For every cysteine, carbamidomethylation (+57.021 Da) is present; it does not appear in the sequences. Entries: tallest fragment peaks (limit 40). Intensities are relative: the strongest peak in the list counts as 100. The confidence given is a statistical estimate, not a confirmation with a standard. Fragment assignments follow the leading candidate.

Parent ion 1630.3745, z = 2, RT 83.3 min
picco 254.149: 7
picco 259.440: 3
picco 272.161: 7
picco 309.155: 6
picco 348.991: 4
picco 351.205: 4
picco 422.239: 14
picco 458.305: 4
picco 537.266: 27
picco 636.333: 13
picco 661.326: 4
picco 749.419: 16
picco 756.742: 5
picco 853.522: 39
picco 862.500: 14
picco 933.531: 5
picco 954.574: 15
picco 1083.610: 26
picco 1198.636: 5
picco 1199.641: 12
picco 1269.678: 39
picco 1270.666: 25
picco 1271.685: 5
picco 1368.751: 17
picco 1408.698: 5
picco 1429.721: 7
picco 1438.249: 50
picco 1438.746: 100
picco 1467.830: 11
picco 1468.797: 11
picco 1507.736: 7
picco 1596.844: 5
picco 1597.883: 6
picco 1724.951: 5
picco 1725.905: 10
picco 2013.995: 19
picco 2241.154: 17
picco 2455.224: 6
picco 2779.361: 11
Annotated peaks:
254.149,b3-H2O+
272.161,b3+
309.155,PPN internal
422.239,IPPN internal
458.305,y4+
537.266,PPNID internal
636.333,PPNIDV internal
853.522,y8+
954.574,y9+
1083.610,y10+
1198.636,y11+
1269.678,y12+
1368.751,y13+
1429.721,y26-NH3++
1438.249,y26++
1438.746,y26++ M+1
1467.830,y14+
1596.844,y15+
1724.951,y16+
2013.995,y18+
Suggested sequence: ALSIPPNIDVLLCEQEVVADETPAVQAVLR, 90%
Modifications: only the fixed ones | Elemental formula: C143H239N37O47S | Mass error: +5.4 ppm | Intensity explained: 71% | Bonds covered: 13 of 29 | From protein: ATP-binding cassette sub-family F member 1 (ABCF1, Q8NE71) | Residues: 353-382 | Species: Homo sapiens | Measured neutral mass: 3258.734 Da | Residues whose order the peaks leave open: A1-S3, P5-L12, C13-E14, P23-Q26, A27-R30

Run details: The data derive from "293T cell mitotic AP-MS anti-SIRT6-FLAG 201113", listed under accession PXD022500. Sampled organism(s): Homo sapiens. Conditions of this sample: strain: HEK293T; material: cells; treatment: paclitaxel (mitotic arrest); time: mitosis; medium: DMEM with 10% fetal bovine serum; extract: anti-FLAG immunoprecipitation, in-gel digest. Protease used: trypsin. Instrument = Q Exactive HF; fragmentation = HCD.